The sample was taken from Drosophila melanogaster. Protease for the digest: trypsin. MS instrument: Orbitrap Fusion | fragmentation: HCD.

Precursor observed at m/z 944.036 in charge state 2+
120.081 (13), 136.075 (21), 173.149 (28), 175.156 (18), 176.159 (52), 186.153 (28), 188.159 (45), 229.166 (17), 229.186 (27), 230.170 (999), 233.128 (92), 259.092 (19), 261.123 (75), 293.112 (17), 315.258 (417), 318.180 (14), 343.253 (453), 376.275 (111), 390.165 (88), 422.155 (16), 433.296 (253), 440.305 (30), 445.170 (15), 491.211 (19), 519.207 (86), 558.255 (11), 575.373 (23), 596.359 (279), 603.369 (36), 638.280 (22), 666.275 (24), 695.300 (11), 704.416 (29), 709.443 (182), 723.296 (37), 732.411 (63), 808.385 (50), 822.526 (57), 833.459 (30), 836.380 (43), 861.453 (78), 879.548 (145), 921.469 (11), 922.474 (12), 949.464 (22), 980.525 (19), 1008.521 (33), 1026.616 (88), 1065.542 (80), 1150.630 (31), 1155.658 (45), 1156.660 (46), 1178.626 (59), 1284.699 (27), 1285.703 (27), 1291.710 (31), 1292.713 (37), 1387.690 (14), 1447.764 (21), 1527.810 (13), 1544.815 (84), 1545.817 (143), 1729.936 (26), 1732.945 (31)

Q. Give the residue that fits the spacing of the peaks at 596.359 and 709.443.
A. Observed difference: 113.084. Matching residue: leucine or isoleucine (L/I). Residue mass: 113.084.

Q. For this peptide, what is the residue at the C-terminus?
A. Lysine, i.e. K.

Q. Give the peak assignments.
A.
  376.275 y1 +K[TMT6plex]
  433.296 y2 +G
  596.359 y3 +Y
  709.443 y4 +L
  822.526 y5 +L
  879.548 y6 +G
  1026.616 y7 +F
  1155.658 y8 +E
  1284.699 y9 +E
  1447.764 y10 +Y
  1544.815 y11 +P
  343.253 b1 +[TMT6plex]-L
  440.305 b2 +P
  603.369 b3 +Y
  732.411 b4 +E
  861.453 b5 +E
  1008.521 b6 +F
  1065.542 b7 +G
  1178.626 b8 +L
  1291.710 b9 +L
  315.258 a1
  575.373 a3
  704.416 a4
  833.459 a5
  980.525 a6
  1150.630 a8
  233.128 int(PY-CO)
  259.092 int(EE)
  261.123 int(PY)
  293.112 int(YE)
  318.180 int(FGL)
  390.165 int(PYE)
  422.155 int(YEE)
  519.207 int(PYEE)
  666.275 int(PYEEF)
  723.296 int(PYEEFG)
  120.081 F immonium
  136.075 Y immonium
  230.170 cleaved tag
  1156.660 y8 13C
  1285.703 y9 13C
  1292.713 b9 13C
  1545.817 y11 13C

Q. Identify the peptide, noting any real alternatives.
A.
1. [TMT6plex]-LPYEEFGLLYGK[TMT6plex] (0.99)

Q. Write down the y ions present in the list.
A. y1, y2, y3, y4, y5, y6, y7, y8, y9, y10 and y11.

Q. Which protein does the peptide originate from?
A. Scavenger receptor class B member 1 (emp, Q8IGY0), residues 292 to 303.